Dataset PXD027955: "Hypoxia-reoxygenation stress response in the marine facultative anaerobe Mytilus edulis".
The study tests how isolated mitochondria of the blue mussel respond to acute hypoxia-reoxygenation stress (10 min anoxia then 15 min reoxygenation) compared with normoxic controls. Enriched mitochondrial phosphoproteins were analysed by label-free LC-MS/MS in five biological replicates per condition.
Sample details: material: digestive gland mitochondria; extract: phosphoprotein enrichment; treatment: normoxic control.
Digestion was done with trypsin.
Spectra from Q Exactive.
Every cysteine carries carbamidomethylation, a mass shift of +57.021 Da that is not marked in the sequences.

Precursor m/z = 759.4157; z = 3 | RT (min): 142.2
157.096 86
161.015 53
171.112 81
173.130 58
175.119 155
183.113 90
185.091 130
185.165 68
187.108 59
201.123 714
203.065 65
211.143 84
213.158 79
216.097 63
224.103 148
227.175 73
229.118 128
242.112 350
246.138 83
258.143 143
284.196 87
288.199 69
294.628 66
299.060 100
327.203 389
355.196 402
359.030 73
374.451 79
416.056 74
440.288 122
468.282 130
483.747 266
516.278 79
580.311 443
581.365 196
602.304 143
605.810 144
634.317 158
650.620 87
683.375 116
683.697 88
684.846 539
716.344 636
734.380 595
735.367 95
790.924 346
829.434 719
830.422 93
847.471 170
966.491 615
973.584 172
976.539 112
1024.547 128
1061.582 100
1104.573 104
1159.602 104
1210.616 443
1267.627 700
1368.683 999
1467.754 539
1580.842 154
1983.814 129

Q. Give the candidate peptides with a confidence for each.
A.
1. DLPSGLLLVTGPFHLNGCPLR	99%

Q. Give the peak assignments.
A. 1368.683 = y12, 829.434 = y7, 201.123 = a2, 1267.627 = y11, 716.344 = y6, 966.491 = y8, 734.380 = y13++, 684.846 = y12++, 1467.754 = y13, 1210.616 = y10, 355.196 = internal LPSG, 242.112 = internal PSG, 790.924 = y14++, 483.747 = y8++, 581.365 = internal PSGLLL, 847.471 = y15++, 634.317 = y11++, 175.119 = y1, 1580.842 = y14, 224.103 = internal PSG-H2O, 605.810 = y10++, 258.143 = internal SGL, 602.304 = y5, 468.282 = internal PSGLL, 185.091 = internal PS, 1024.547 = y19++, 229.118 = b2, 683.375 = y19+++, 284.196 = internal GLL, 157.096 = internal PS-CO, 211.143 = internal LP, 171.112 = internal GL, 213.158 = internal LV, 227.175 = internal LL, 288.199 = y2, 185.165 = internal LV-CO